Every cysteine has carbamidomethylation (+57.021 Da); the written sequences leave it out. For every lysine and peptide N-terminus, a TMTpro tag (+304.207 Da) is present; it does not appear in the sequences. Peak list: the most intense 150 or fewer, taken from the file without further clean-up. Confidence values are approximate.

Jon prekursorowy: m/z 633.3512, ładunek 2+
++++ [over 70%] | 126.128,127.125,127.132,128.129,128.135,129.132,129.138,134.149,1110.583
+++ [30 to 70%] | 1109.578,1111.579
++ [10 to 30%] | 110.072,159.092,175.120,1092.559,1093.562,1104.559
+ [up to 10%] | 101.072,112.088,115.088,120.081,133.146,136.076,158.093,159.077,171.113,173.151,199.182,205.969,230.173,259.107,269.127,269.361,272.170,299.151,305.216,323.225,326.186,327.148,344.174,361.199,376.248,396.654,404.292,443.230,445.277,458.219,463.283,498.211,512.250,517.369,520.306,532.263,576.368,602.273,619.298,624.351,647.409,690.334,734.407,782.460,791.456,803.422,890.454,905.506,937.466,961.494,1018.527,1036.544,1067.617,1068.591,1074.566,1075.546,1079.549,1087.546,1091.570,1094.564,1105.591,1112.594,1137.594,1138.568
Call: ASLASGNWR
Probability correct: 99%
Competing matches: none
Mods: only the fixed ones | Monoisotopic mass: 1264.6849 Da | Mass error: +2.3 ppm | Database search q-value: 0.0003 | Taxon: Mus musculus
Peak assignments: 112.088 is immonium R-17, 126.128 is tag reporter, 127.125 is tag reporter, 127.132 is tag reporter, 128.129 is tag reporter, 128.135 is tag reporter, 129.132 is tag reporter, 129.138 is tag reporter, 133.146 is tag reporter, 134.149 is tag reporter, 158.093 is y(1)-17, 159.092 is immonium W, 175.120 is y(1), 305.216 is cleaved tag, 344.174 is y(2)-17, 361.199 is y(2), 376.248 is b(1), 445.277 is b(2)-18, 458.219 is y(3)-17, 463.283 is b(2), 532.263 is y(4), 576.368 is b(3), 602.273 is y(5)-17, 619.298 is y(5), 624.351 is precursor-18^2, 647.409 is b(4), 690.334 is y(6), 791.456 is b(6), 803.422 is y(7), 890.454 is y(8), 905.506 is b(7), 1074.566 is b(8)-17, 1091.570 is b(8)

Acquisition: Source species: Mus musculus. Conditions of this sample: material: medial prefrontal cortex. Enzyme used for proteolysis: trypsin. The instrument used was Orbitrap Fusion Lumos.